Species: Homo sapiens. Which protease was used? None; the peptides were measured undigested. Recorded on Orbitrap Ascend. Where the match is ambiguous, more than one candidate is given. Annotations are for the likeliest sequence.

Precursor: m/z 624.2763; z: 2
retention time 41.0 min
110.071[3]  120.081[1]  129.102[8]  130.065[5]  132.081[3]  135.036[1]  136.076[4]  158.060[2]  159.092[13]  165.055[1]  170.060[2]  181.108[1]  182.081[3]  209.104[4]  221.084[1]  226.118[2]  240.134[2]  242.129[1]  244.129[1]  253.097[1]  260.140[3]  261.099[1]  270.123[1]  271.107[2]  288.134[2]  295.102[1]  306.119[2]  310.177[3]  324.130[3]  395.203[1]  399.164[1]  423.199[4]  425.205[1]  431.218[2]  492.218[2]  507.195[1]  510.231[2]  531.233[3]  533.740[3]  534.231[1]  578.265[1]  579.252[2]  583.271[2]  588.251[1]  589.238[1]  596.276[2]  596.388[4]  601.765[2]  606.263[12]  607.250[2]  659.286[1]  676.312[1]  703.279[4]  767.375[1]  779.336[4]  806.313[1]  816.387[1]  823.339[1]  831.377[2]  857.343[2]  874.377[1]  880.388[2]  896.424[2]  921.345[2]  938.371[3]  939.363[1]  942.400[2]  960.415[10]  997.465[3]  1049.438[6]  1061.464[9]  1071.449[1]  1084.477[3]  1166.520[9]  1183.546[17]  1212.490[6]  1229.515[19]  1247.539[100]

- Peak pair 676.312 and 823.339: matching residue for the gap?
  Gap: 147.027 | Match: methionine (M) with oxidation | Residue mass: 147.035

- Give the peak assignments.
  1247.539 p
159.092 immonium W
960.415 y_7
1061.464 y_8
1049.438 b_8-NH3
136.076 immonium Y
703.279 y_5
997.465 y_8-CH4SO
938.371 b_7
310.177 y_2
531.233 y_8 2+
533.740 b_8 2+
260.140 a_2
182.081 y_1
831.377 y_6
288.134 b_2
921.345 b_7-NH3
942.400 y_7-H2O
896.424 y_7-CH4SO
874.377 b_7-CH4SO
676.312 b_5
767.375 y_6-CH4SO
270.123 b_2-H2O
806.313 b_6-NH3
425.205 y_3
399.164 b_3-H2O
823.339 b_6
659.286 b_5-NH3

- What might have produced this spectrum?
  WTEKMM[Oxidation]DKY - high, 98%

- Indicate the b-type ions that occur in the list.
  b2, b5, b6, b7 and b8.

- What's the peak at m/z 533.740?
  At m/z 533.740 the ion is b_8 2+, which denotes the first 8 residues (WTEKMMDK), charge 2+.

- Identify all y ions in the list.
  y1, y2, y3, y5, y6, y7 and y8.